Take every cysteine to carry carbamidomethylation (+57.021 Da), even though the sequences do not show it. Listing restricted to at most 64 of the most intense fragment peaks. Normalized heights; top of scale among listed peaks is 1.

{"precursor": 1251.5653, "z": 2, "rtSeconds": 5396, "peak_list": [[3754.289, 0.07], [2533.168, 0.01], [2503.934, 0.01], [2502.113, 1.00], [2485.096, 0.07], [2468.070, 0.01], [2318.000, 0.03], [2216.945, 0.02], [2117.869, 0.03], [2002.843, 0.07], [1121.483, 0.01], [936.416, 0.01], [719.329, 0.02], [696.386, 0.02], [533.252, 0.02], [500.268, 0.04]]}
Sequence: AITVDPVNNFM(ox)YWTDWGEEAK, 0.90
Modifications: oxidation on M11
Molecular formula: C114H160N26O36S
Precursor error: -1.9 ppm
Share of listed intensity explained: 87%
Protein match: Low-density lipoprotein receptor-like (ldlrb, A0A8D0DDB6)
Stretches of unproven order: A1-I2, P6-V7, N8-Y12, W13-D15, G17-K21
Peak annotations:
m/z 533.252: y5
m/z 719.329: y6
m/z 1121.483: y9
m/z 2002.843: y16
m/z 2117.869: y17
m/z 2216.945: y18
m/z 2318.000: y19
m/z 500.268: b5
m/z 696.386: b7
m/z 2502.113: parent

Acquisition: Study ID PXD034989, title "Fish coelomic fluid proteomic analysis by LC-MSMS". Digestion was done with trypsin. Tandem mass spectra were obtained on timsTOF Pro.